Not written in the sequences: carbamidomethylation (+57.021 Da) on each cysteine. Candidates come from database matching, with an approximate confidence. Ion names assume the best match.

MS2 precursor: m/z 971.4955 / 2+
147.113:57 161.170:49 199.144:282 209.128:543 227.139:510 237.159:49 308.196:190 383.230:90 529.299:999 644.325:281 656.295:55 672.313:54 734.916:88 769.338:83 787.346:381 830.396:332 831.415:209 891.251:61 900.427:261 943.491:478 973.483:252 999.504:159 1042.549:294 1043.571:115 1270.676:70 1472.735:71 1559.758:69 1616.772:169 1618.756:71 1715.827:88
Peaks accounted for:
m/z 529.30: y5
m/z 209.13: b2-H2O
m/z 227.14: b2
m/z 943.49: y8
m/z 787.35: b8
m/z 830.40: y7
m/z 1042.55: y9
m/z 199.14: a2
m/z 644.33: y6
m/z 900.43: b9
m/z 308.20: b3-H2O
m/z 1616.77: y15
m/z 999.50: b10
m/z 383.23: b4
m/z 1715.83: y16
m/z 769.34: b8-H2O
m/z 1472.74: y13
m/z 1270.68: y11
m/z 1559.76: y14
m/z 147.11: y1
m/z 672.31: b7
Call: [+26.0157]-ISVGSDSDLVIWDPDAVK (0.90)
Calculated mass: 1940.9731 Da; Precursor error: +1.7 ppm; Explained intensity: 85%; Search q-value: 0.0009; Precursor neutral mass: 1940.976 Da

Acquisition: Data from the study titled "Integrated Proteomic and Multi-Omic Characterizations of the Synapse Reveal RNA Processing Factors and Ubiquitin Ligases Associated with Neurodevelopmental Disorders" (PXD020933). The study's record names Homo sapiens and Mus musculus. Digest: trypsin. Acquired on Q Exactive with HCD.